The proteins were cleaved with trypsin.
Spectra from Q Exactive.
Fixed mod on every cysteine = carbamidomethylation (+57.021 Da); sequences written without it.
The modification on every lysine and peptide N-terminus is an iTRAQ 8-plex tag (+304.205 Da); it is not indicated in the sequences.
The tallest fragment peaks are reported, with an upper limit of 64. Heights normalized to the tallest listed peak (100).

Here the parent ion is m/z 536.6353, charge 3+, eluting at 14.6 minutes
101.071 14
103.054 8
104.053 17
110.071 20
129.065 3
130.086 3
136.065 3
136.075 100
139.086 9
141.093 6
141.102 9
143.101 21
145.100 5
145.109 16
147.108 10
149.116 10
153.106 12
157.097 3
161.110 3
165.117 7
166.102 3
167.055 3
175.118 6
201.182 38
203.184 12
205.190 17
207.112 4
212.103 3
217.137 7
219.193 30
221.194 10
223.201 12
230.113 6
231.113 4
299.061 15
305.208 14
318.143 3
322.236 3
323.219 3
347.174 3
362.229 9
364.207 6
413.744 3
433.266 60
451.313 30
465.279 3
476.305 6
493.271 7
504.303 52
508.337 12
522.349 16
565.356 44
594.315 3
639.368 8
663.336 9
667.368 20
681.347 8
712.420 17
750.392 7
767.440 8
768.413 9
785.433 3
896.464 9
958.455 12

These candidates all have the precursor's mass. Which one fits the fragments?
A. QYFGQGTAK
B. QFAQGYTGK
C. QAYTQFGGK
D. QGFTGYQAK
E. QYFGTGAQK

QAYTQFGGK, option C. Looking at matched b and y ions, we get 3 for A, 3 for B, 9 for C, 3 for D and 2 for E.

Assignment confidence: confident
Ion assignments: 101.071 immonium Q | 136.075 immonium Y | 212.103 int TQ-18 | 230.113 int TQ | 305.208 tag ion | 433.266 b1 | 451.313 y1 | 476.305 a2 | 504.303 b2 | 508.337 y2 | 565.356 y3 | 639.368 a3 | 667.368 b3 | 712.420 y4 | 750.392 b4-18 | 768.413 b4 | 896.464 b5